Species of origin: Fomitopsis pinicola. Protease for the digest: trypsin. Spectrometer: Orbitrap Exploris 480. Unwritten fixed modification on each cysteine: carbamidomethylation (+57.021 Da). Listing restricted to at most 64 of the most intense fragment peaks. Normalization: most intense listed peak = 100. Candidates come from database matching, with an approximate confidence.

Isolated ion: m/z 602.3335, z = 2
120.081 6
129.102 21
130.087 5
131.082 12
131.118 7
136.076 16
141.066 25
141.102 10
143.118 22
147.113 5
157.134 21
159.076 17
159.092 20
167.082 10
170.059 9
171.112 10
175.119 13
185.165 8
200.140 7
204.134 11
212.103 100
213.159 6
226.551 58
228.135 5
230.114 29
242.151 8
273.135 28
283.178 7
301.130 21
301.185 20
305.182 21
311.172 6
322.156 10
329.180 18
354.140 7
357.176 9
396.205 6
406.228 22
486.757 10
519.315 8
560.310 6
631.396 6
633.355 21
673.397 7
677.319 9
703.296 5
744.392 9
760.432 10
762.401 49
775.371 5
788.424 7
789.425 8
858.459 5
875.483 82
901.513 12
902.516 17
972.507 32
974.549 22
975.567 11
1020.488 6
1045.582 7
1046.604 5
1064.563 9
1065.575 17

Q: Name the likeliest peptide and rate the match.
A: GTAVIENLTTGK
Posterior probability: 99%

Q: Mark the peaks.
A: b3-H2O+ = 212.103, y8+ = 875.483, y7+ = 762.401, b3+ = 230.114, b2-H2O+ = 141.066, y4+ = 406.228, AV-CO internal = 143.118, y9+ = 974.549, y3+ = 305.182, y1-H2O+ = 129.102, y6+ = 633.355, a4+ = 301.185, b4+ = 329.180, b2+ = 159.076, a2+ = 131.082, y2+ = 204.134, AV internal = 171.112, y7-H2O+ = 744.392, IEN internal = 357.176, y5+ = 519.315, VI-CO internal = 185.165, NL-CO internal = 200.140, y10+ = 1045.582, b4-H2O+ = 311.172, VI internal = 213.159, y1+ = 147.113, y1-NH3+ = 130.087, NL internal = 228.135, y8-NH3+ = 858.459

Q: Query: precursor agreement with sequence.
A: Theory gives m/z 602.3326; the error is then +1.5 ppm.

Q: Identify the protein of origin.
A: Aspergillopepsin (FOMPIDRAFT_1119172, S8EAB0, Fomitopsis schrenkii), residues 164 to 175.

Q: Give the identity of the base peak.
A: The signal at m/z 212.103 is annotated b3-H2O+: the first 3 residues (GTA), charge 1+ after loss of water.

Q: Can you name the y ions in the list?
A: y1, y2, y3, y4, y5, y6, y7, y8, y9 and y10.